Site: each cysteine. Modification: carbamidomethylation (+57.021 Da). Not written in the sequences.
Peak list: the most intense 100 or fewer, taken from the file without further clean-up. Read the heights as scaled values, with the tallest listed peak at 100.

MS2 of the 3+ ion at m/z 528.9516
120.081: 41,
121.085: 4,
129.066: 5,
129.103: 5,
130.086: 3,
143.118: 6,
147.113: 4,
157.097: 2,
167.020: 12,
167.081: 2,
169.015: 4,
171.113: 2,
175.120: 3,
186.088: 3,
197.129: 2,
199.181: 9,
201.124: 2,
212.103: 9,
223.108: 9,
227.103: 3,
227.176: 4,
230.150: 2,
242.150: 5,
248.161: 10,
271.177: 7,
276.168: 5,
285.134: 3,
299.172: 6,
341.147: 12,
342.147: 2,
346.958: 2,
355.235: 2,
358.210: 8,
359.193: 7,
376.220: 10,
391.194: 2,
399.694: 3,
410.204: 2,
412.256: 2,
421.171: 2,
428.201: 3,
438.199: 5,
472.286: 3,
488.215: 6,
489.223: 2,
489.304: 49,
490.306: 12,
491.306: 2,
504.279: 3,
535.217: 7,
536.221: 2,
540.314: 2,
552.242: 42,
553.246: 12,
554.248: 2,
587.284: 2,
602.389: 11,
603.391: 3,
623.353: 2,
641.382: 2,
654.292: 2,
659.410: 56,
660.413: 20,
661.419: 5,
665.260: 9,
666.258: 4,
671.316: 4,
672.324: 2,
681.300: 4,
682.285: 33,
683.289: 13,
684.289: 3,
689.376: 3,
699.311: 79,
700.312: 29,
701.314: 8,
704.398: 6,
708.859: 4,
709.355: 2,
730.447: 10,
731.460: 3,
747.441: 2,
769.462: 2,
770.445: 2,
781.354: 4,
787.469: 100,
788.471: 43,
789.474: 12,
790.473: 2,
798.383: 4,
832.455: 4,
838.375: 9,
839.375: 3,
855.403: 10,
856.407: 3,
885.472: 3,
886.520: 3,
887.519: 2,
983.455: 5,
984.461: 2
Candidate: PNPENFVGAGIIQTK
Probability: 99%
Other candidates: nothing close
Precursor neutral mass: 1583.833 Da
Order not fixed by the main ion series: P1-N2, P3-E4
Peak assignments:
y8	787.469
b6	699.311
y6	659.410
y4	489.304
y8 isotope	788.471
b5	552.242
imm(F)	120.081
b6-NH3	682.285
b6 isotope	700.312
y6 isotope	660.413
b6-NH3 isotope	683.289
y4 isotope	490.306
b5 isotope	553.246
int. NPE	341.147
y8 2nd isotope	789.474
y5	602.389
y3	376.220
y2	248.161
y7	730.447
b8	855.403
b2	212.103
int. II-CO	199.181
b8-NH3	838.375
b6 2nd isotope	701.314
y3-H2O	358.210
b5-NH3	535.217
y3-NH3	359.193
int. GI-CO	143.118
int. GAGI	299.172
int. PENF	488.215
y1-H2O	129.103
b4	438.199
int. GA	129.066
b10	983.455
int. IQ	242.150
y6 2nd isotope	661.419
b6-H2O	681.300
b7	798.383
y1	147.113
int. II	227.176
b7-NH3	781.354
imm(F) isotope	121.085
a6	671.316
int. GAG	186.088
y5 isotope	603.391
b8 isotope	856.407
int. PE	227.103
b8-NH3 isotope	839.375
b6-NH3 2nd isotope	684.289
y1-NH3	130.086
b5-NH3 isotope	536.221
y4 2nd isotope	491.306
int. PENFV	587.284
y8-H2O	769.462
y2-H2O	230.150
b5 2nd isotope	554.248
y8-NH3	770.445
y8 3rd isotope	790.473
b10 isotope	984.461
int. GIIQ	412.256
int. GI	171.113
a6 isotope	672.324
int. NPE isotope	342.147
int. VG	157.097
a4	410.204
b4-NH3	421.171
int. IIQ	355.235

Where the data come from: Origin (species): Homo sapiens. The peptide ions were fragmented by HCD.